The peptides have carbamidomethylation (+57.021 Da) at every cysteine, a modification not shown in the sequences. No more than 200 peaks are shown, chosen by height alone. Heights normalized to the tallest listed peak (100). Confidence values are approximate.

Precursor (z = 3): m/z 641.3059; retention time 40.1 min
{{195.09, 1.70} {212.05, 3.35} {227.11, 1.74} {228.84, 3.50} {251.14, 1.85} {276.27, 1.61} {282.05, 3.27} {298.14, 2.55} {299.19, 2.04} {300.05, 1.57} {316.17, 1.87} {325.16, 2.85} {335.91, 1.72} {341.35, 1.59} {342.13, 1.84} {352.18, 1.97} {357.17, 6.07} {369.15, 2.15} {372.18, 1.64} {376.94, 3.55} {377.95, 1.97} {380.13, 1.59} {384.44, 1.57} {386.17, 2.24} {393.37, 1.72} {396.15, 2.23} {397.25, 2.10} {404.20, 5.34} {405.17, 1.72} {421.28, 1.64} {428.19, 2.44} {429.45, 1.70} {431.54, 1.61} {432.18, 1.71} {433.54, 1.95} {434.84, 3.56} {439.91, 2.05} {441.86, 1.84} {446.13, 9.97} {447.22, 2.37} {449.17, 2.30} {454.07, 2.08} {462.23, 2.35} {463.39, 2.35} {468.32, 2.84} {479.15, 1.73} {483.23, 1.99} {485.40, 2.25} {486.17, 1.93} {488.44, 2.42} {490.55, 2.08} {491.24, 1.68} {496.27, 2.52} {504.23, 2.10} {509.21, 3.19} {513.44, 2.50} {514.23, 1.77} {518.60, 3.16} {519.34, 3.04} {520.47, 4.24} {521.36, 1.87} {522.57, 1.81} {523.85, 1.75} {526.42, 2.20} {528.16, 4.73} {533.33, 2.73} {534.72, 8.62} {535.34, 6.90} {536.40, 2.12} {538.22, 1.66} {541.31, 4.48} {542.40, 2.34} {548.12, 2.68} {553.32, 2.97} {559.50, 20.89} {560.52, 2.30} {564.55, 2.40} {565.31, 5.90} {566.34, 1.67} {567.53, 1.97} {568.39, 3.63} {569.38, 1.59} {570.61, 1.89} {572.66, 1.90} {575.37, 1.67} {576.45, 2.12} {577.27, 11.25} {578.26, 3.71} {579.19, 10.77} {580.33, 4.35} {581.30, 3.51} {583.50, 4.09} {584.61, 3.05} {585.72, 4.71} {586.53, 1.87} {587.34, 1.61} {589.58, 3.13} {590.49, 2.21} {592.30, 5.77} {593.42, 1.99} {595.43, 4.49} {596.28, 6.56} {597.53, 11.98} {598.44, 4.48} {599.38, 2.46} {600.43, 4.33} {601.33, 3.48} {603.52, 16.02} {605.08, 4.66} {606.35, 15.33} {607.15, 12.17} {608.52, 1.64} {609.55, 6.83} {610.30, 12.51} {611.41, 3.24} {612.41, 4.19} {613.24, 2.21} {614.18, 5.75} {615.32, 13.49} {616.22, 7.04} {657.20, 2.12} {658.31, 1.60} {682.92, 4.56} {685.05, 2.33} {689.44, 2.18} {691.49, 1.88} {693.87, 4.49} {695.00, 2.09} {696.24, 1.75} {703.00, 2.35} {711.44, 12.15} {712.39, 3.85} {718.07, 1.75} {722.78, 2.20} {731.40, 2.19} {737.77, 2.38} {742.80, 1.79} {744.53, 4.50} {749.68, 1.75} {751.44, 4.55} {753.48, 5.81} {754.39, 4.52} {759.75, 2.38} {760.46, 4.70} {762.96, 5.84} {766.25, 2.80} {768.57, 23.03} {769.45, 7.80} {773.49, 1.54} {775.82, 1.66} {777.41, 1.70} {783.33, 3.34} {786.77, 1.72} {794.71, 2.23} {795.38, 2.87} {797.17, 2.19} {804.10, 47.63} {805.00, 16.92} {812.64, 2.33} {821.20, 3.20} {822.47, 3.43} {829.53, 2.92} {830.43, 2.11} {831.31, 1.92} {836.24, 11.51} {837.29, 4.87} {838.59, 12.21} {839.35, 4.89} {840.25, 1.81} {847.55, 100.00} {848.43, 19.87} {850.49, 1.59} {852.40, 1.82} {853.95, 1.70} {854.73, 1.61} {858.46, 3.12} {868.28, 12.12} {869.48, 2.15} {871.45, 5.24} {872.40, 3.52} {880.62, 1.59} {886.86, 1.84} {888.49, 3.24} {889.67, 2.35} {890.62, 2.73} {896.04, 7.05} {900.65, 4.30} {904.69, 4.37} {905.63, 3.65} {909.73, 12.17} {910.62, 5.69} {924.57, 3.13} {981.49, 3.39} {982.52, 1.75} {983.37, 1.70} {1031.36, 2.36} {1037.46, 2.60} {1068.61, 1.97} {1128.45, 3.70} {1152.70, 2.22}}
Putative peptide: NNSANGHVFLDFSDKEK
Assignment confidence: very high
Mods: none
Calculated monoisotopic mass: 1920.8966 Da
Mass error: -0.4 ppm
Cleavages seen: 9 of 16
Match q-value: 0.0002
Protein match: RNA-binding protein (TCDM_02118, V5BX42)
Position in protein: 362-378
Protein's organism: Trypanosoma cruzi
Measured neutral mass: 1920.896 Da
Residues the ladder does not order: G6-F9, D11-F12, S13-D14, K15-K17
Assigned peaks: 404.20: y3; 405.17: y3 iso1; 559.50: y15-H2O+++; 603.52: y16+++; 606.35: y5; 711.44: y12++; 768.57: y13++; 804.10: y14++; 838.59: y15-H2O++; 847.55: y15++; 868.28: y7; 869.48: y7 iso1; 981.49: y8; 982.52: y8 iso1

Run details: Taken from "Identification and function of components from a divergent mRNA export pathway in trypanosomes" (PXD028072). Sample: Trypanosoma cruzi Dm28c. The sample: strain: Dm28c; genotype: wild type. Enzyme: trypsin. Which instrument? LTQ Orbitrap XL ETD. MS2 resolution: low (0.5 m/z tolerance).